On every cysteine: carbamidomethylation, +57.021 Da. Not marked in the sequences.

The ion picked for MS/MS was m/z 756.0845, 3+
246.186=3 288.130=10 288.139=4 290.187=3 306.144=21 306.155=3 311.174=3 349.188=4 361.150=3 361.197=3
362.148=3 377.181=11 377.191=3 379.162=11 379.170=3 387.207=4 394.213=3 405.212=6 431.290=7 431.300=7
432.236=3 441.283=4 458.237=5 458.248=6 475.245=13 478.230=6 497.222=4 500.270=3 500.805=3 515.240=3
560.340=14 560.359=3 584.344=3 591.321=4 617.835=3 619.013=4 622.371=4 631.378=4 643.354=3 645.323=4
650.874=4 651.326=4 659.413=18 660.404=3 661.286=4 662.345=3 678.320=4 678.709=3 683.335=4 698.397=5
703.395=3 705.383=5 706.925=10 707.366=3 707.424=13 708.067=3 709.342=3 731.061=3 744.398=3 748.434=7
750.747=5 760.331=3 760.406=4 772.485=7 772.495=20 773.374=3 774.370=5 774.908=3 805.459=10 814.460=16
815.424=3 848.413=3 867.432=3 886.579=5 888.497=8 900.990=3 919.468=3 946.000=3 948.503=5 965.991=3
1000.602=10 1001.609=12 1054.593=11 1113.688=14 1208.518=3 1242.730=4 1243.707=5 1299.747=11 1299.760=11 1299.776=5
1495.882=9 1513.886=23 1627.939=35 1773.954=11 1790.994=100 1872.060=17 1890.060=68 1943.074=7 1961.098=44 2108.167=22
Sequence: ASFAVYNTLGEIDLLVEGVKK
Estimated confidence: 0.99
Modifications: none
Chemical formula: C104H168N24O32
Mass error: +2.7 ppm
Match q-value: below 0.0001
Ion assignments:
b3-H2O	288.130
b3	306.144
a4	349.188
YNT-H2O internal	361.150
b4	377.181
YNT internal	379.162
SFAV internal	405.212
y4	431.300
b5-H2O	458.237
VYNT internal	478.230
y9 2+	500.805
y5	560.340
y6	659.413
y13-NH3 2+	698.397
y19 3+	703.395
y13 2+	706.925
y13 2+ 13C	707.424
y14-H2O 2+	748.434
y7	772.495
y15-H2O 2+	805.459
y15 2+	814.460
y9	1000.602
y9 13C	1001.609
y19 2+	1054.593
y10	1113.688
y11	1242.730
y12	1299.747
y14-H2O	1495.882
y14	1513.886
y15	1627.939
y16-NH3	1773.954
y16	1790.994
y17-H2O	1872.060
y17	1890.060
y18-H2O	1943.074
y18	1961.098
y19	2108.167

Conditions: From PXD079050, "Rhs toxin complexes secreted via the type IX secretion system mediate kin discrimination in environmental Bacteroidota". Sampled organism(s): Chryseobacterium nematophagum. The sample: material: culture supernatant (secreted proteins); time: overnight culture; extract: TCA precipitation. The peptides result from digestion with trypsin. The peptides were measured on timsTOF HT.